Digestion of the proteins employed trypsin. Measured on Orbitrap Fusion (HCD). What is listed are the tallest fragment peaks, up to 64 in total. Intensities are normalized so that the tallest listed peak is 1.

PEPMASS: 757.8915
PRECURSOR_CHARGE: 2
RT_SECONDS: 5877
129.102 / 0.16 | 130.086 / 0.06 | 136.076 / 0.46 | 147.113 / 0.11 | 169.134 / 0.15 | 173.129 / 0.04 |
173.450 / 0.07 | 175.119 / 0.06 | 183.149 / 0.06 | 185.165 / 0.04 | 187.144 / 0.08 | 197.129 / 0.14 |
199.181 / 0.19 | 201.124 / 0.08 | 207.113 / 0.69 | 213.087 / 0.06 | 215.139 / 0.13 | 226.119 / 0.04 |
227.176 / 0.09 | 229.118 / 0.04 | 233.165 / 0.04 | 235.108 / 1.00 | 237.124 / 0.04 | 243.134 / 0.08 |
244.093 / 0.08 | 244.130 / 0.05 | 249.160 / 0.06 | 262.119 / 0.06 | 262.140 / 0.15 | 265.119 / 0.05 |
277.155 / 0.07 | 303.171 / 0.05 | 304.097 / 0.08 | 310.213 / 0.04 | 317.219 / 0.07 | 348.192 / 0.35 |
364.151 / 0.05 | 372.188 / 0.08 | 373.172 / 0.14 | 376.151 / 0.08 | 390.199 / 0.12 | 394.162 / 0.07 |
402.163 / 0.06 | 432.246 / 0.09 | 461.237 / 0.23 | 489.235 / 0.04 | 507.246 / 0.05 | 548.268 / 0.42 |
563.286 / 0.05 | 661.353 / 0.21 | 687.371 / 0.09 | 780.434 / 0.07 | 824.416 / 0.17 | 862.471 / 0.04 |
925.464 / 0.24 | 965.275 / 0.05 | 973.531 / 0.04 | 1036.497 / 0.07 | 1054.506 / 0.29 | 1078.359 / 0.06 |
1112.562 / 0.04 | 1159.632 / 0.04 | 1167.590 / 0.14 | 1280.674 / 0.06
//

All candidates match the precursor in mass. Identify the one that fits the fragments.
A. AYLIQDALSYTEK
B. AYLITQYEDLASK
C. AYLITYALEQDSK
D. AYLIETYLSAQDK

Candidate D.

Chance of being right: 99%
Explained peaks:
129.10: y1-H2O
130.09: y1-NH3
136.08: immonium Y
147.11: y1
173.13: internal LS-CO
199.18: internal LI-CO
201.12: internal LS
207.11: a2
215.14: internal IE-CO
227.18: internal LI
235.11: b2
237.12: internal TY-CO
243.13: internal IE
244.09: internal QD
244.13: y2-H2O
249.16: internal YL-CO
262.14: y2
265.12: internal TY
277.16: internal YL
348.19: b3
372.19: y3-H2O
373.17: y3-NH3
376.15: internal ETY-H2O
390.20: y3
394.16: internal ETY
402.16: internal SAQD
461.24: y4
507.25: internal IETY
548.27: y5
661.35: y6
824.42: y7
925.46: y8
1036.50: y9-H2O
1054.51: y9
1167.59: y10
1280.67: y11